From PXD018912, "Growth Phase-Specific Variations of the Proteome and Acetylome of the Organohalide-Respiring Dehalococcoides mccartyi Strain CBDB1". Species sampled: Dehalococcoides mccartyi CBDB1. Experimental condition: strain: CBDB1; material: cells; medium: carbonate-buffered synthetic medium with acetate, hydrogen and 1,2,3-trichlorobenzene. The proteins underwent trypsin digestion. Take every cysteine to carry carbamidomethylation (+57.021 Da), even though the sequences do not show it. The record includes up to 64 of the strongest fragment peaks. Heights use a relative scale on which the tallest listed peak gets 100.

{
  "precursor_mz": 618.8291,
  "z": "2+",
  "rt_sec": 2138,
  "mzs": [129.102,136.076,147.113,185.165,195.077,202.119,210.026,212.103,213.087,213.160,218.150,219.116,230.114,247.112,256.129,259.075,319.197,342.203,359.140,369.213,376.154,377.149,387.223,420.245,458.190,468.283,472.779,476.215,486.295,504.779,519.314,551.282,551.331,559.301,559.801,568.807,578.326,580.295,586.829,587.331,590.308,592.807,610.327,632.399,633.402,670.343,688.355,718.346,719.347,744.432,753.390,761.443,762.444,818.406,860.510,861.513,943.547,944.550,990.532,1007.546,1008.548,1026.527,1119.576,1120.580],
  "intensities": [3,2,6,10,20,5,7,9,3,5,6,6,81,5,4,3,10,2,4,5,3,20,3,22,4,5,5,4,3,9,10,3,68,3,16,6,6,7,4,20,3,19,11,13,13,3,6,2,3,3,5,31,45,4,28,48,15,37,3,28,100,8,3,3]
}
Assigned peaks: 147.113 -> y1 +K | 218.150 -> y2 +A | 319.197 -> y3 +T | 420.245 -> y4 +T | 519.314 -> y5 +V | 632.399 -> y6 +L | 761.443 -> y7 +E | 860.510 -> y8 +V | 1007.546 -> y9 +M[Oxidation] | 230.114 -> b2 +TQ | 377.149 -> b3 +M[Oxidation] | 476.215 -> b4 +V | 718.346 -> b6 +EL | 129.102 -> y1-H2O | 943.547 -> y9-CH4SO | 559.301 -> y10-H2O^2+ | 212.103 -> b2-H2O | 213.087 -> b2-NH3 | 359.140 -> b3-H2O | 202.119 -> a2 | 586.829 -> precursor-CH4SO^2+ | 342.203 -> int. VEL | 376.154 -> int. M[Oxidation]VE
Match: TQM[Oxidation]VELVTTAK (very high)
Calculated mass: 1235.6431 Da; Backbone bonds with an ion: 9 of 10; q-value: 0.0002; Protein: CO-methylating acetyl-CoA synthase (codH, A0A916KM69); Order taken from the database: T1-Q2